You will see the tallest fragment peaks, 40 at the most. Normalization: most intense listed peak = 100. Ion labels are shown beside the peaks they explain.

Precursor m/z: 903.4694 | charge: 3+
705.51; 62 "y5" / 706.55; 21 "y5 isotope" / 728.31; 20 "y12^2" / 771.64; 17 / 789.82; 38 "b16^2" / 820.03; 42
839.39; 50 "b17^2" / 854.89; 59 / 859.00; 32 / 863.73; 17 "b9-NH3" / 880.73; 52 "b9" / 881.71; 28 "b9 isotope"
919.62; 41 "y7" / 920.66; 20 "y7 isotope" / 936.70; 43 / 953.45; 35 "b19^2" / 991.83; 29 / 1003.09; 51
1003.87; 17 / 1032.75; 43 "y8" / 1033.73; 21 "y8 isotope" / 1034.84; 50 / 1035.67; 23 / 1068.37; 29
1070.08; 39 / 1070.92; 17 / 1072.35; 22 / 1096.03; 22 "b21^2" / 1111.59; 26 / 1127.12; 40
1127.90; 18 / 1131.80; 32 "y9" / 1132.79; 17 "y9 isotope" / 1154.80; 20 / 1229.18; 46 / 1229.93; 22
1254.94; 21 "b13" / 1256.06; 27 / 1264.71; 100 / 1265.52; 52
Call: TANAVNPLVSGETPLLVLDVWEHAY
Chance of being right: 85%
PTMs: none; Elemental formula: C124H190N30O38; Precursor mass error: +0.2 ppm; Backbone bonds with an ion: 8 of 24; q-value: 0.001; Order taken from the database: T1-V9, S10-T13, P14-L16, E22-Y25

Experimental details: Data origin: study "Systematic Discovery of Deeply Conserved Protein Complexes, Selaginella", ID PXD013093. The biological source of the sample is Selaginella moellendorffii. Experimental condition: run type: fraction series; material: green tissue; extract: native protein extract, size exclusion chromatography; fraction: SEC fraction 26. Protease for the digest: trypsin. Acquired on Orbitrap Fusion Lumos. The fragment scans are low resolution (about ±0.5 m/z).